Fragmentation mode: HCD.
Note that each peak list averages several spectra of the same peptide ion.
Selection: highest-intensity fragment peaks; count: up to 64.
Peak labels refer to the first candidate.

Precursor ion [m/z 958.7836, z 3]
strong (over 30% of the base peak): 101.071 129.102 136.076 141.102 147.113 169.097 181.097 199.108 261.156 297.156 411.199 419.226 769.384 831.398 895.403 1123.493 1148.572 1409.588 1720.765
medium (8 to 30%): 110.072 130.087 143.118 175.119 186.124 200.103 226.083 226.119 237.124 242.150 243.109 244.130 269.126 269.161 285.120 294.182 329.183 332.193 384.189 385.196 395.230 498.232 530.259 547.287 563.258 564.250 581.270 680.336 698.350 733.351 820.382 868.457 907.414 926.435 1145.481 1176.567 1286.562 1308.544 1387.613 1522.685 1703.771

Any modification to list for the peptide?
Yes, namely a sodium ion in place of a proton on E19.

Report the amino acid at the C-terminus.
K, that is, lysine.

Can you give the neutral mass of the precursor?
2873.329 Da. Working: subtract the proton mass 1.00728 from the m/z, then multiply by 3.

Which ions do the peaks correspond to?
y1 at 147.113 | y2 at 261.156 | y3 at 332.193 | y4 at 419.226 | y5 at 547.287 | y7 at 733.351 | y8 at 820.382 | y9 at 907.414 | y11 at 1145.481 | y12 at 1308.544 | y13 at 1409.588 | y14 at 1522.685 | y16 at 1720.765 | y27^3+ at 926.435 | b2 at 169.097 | b3 at 297.156 | b4 at 411.199 | b5 at 498.232 | b7 at 698.350 | b8 at 769.384 | b9 at 868.457 | y1-H2O at 129.102 | y1-NH3 at 130.087 | y2-NH3 at 244.130 | y5-NH3 at 530.259 | b6-H2O at 581.270 | b7-H2O at 680.336 | a2 at 141.102 | a3 at 269.161 | internal PT-H2O at 181.097 | internal PT at 199.108 | internal AQ at 200.103 | internal QP at 226.119 | internal AVA at 242.150 | internal QN at 243.109 | internal AVAS at 329.183 | internal ASQP at 384.189 | imm Q at 101.071 | imm Y at 136.076

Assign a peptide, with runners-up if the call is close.
#1 PAQNSTVAVASQPTITYSESSGEQSANK + a sodium ion in place of a proton (+21.982 Da) (site open) (confidence 99%)